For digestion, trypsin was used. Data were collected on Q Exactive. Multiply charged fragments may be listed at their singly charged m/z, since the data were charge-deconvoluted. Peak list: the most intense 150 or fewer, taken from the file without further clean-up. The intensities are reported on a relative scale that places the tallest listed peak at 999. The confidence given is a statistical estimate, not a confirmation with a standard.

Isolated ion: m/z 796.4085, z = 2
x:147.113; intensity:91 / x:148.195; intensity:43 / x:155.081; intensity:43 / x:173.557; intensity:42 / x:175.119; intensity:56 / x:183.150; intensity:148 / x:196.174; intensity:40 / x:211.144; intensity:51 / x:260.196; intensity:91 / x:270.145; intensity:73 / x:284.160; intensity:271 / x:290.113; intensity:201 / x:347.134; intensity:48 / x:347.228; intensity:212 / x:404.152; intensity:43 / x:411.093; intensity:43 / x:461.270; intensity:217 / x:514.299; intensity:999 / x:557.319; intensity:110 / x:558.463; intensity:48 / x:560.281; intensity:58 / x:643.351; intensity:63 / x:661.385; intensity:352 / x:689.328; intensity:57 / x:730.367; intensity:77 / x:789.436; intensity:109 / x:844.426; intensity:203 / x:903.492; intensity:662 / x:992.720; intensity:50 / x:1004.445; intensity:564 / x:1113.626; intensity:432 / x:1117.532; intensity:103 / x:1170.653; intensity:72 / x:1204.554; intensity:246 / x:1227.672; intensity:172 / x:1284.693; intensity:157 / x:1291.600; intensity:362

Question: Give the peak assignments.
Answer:
147.113 → y1
155.081 → internal GP
183.150 → internal PI-CO
211.144 → internal PI
260.196 → y2
290.113 → b3-H2O
347.134 → b4-H2O
347.228 → y3
404.152 → b5-H2O
461.270 → y4
557.319 → y10++
661.385 → y6
689.328 → b8
789.436 → y7
903.492 → y8
1113.626 → y10
1170.653 → y11
1227.672 → y12
1284.693 → y13

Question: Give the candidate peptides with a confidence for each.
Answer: GSYGGGPINQSINSIK
Confidence: 99%

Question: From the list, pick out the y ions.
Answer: y1, y2, y3, y4, y6, y7, y8, y10, y11, y12 and y13.

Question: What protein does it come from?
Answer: Nucleolar protein dao-5 (dao-5, Q9XVS4), residues 950 to 965.

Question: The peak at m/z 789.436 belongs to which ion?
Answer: The identity of the m/z 789.436 peak is y7: the last 7 residues (QSINSIK), charge 1+.

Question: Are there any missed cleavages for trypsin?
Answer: It has none.